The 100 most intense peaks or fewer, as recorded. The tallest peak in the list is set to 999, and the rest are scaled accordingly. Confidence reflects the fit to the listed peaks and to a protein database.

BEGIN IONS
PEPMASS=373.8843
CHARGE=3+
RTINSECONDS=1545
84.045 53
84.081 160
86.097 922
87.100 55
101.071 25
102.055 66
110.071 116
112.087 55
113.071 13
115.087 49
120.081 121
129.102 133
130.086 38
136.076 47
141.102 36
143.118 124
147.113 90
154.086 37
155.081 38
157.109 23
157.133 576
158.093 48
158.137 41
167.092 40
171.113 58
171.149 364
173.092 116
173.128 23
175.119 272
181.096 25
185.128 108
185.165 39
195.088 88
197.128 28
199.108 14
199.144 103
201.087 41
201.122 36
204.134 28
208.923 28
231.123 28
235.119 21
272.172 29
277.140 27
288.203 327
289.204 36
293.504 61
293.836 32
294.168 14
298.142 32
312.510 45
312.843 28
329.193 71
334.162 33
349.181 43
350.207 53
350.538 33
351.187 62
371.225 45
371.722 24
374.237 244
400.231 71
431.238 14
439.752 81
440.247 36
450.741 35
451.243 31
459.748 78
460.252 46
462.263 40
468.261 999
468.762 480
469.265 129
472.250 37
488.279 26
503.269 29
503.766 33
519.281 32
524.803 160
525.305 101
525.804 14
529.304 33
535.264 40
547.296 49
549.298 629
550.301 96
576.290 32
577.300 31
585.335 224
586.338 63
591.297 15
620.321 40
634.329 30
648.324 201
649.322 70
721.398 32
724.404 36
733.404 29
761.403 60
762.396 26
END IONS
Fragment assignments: y1 175.119, y2 288.203, y4 488.279, y5 585.335, y6^2+ 371.225, y7^2+ 439.752, y7^3+ 293.504, y8^2+ 468.261, y8^3+ 312.510, y9^2+ 524.803, y9^3+ 350.207, b2 185.128, y1-H2O 157.109, y1-NH3 158.093, y6-NH3 724.404, y7-NH3^2+ 431.238, y8-NH3^2+ 459.748, a2 157.133, internal-LG-CO 143.118, internal-GH-CO 167.092, internal-LG 171.113, internal-AE-CO 173.092, internal-GH 195.088, internal-AE 201.087, internal-HR 294.168, internal-GHR 351.187, Imm-E-H2O 84.045, Imm-L/I 86.097, Imm-E 102.055, Imm-H 110.071, Imm-R-NH3 112.087, Imm-L/I isotope 87.100, a2 isotope 158.137, y2 isotope 289.204, y7^3+ isotope 293.836, y8^3+ isotope 312.843, y9^3+ isotope 350.538, y8-NH3^2+ isotope 460.252, y8^2+ isotope 468.762, y8^2+ 2nd isotope 469.265, y9^2+ isotope 525.305, y9^2+ 2nd isotope 525.804, y5 isotope 586.338
What it could be:
  ALGHRPAELR | 0.99
Formula: C48H82N18O13 | Calculated monoisotopic mass: 1118.6309 Da | Precursor mass error: +0.2 ppm | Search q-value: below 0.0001 | Protein: Carboxymuconolactone decarboxylase (RAM_47395, A0A9R0P8C4) | Position in protein: 39-48 | Organism: Amycolatopsis mediterranei

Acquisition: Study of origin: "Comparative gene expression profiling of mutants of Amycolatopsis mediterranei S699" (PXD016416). Species sampled: Amycolatopsis mediterranei S699. Proteome profiling compares wild type Amycolatopsis mediterranei S699 with the mutant DCO#34, which produces 24-desmethylrifamycin B, at 42 h and 96 h of growth to study how rifamycin and its analog are made. A strain that does not produce the analog serves as negative control. Sample details: material: cells. Protease used: trypsin. The mass spectrometer was Q Exactive.